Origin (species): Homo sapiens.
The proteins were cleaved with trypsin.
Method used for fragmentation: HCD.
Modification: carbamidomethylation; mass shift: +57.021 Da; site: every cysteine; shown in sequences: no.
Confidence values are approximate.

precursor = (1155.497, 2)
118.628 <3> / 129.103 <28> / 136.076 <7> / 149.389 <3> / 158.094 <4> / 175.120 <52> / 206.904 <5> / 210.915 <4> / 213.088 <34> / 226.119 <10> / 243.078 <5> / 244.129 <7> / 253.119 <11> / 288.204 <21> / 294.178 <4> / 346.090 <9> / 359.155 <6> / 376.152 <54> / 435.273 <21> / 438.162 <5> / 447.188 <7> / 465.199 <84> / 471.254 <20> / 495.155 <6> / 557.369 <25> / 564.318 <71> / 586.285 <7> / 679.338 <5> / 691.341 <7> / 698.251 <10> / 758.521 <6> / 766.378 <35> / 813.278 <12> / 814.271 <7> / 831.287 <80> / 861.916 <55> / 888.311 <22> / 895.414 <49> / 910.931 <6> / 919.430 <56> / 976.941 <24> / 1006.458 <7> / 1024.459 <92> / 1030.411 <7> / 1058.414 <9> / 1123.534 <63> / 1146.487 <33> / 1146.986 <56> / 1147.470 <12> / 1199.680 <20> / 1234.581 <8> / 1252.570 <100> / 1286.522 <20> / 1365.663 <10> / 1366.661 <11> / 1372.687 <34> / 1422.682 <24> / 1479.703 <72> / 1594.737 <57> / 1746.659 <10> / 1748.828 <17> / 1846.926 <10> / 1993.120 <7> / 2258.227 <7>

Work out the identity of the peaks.
158.094 is y1-17, 175.120 is y1, 243.078 is b2, 244.129 is internal DK, 288.204 is y2, 346.090 is internal DDD, 359.155 is internal DDK, 435.273 is y3, 564.318 is y4, 679.338 is y5, 698.251 is b6-18, 766.378 is y6, 813.278 is b7-18, 814.271 is b7-17, 831.287 is b7, 861.916 is y15^2+, 888.311 is b8, 895.414 is y7, 919.430 is y16^2+, 976.941 is y17^2+, 1006.458 is y8-18, 1024.459 is y8, 1030.411 is a10, 1058.414 is b10, 1123.534 is y9, 1146.487 is prec-18^2+, 1146.986 is prec-17^2+, 1234.581 is y10-18, 1252.570 is y10, 1286.522 is b12, 1365.663 is y11, 1366.661 is y11 M+1, 1422.682 is y12, 1479.703 is y13, 1594.737 is y14, 1746.659 is b16

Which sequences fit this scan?
(pyro)-QMDDDKDGGIEVEESDEFIR
Confidence: 99%

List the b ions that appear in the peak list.
b2, b7, b8, b10, b12 and b16.

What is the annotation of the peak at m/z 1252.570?
The ion y10 accounts for m/z 1252.570: the last 10 residues (EVEESDEFIR), charge 1+.

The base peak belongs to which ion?
m/z: 1252.570 | Ion: y10 | Description: the last 10 residues (EVEESDEFIR), charge 1+